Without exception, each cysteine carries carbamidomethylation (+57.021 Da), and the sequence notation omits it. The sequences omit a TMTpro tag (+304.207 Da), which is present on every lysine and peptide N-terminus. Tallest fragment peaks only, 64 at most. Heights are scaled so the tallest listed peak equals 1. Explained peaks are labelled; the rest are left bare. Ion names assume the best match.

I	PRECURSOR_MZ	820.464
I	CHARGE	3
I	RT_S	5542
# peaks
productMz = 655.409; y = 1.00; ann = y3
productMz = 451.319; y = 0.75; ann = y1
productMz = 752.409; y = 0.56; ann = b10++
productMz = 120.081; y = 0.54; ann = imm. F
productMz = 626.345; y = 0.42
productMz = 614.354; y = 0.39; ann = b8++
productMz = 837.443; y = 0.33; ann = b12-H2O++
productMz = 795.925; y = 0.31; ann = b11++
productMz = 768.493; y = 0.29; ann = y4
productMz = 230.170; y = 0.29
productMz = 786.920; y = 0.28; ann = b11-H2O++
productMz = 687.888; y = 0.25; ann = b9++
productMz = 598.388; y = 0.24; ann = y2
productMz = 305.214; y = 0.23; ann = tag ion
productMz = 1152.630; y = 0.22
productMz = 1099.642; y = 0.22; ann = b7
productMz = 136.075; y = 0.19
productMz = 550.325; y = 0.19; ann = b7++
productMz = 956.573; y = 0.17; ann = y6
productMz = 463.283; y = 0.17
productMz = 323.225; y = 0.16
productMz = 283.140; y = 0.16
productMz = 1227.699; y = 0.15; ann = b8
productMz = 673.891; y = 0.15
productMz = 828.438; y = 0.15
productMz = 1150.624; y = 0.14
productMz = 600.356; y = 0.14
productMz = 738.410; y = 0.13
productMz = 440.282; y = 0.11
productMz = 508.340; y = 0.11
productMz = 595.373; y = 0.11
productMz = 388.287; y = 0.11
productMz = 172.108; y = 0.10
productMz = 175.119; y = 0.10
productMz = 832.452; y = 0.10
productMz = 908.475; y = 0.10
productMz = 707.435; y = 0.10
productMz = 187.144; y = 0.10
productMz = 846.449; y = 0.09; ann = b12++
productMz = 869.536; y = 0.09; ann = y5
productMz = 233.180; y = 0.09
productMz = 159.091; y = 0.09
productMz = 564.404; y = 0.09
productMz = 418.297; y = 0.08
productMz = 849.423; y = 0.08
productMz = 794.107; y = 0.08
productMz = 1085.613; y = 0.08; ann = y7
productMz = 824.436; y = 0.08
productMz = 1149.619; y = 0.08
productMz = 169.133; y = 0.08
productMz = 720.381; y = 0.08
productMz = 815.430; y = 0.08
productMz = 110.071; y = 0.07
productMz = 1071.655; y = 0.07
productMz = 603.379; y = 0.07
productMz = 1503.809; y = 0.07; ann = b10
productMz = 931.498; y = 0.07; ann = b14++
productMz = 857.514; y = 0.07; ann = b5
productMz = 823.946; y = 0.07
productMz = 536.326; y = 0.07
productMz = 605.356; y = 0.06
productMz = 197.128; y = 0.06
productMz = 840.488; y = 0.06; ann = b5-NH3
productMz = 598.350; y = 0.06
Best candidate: VRPAELEQFESTIGFK (confidence 99%)
Monoisotopic mass: 2458.3717 Da | Backbone bonds with an ion: 10 of 15 | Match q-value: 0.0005 | Protein: Band 4.1-like protein 2 (EPB41L2, O43491) | Precursor neutral mass: 2458.370 Da | Order not fixed by the main ion series: V1-E5, L6-E7

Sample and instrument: Sample species: Homo sapiens. The enzyme used for digestion was trypsin. Fragmentation: HCD; instrument: Orbitrap Exploris 480.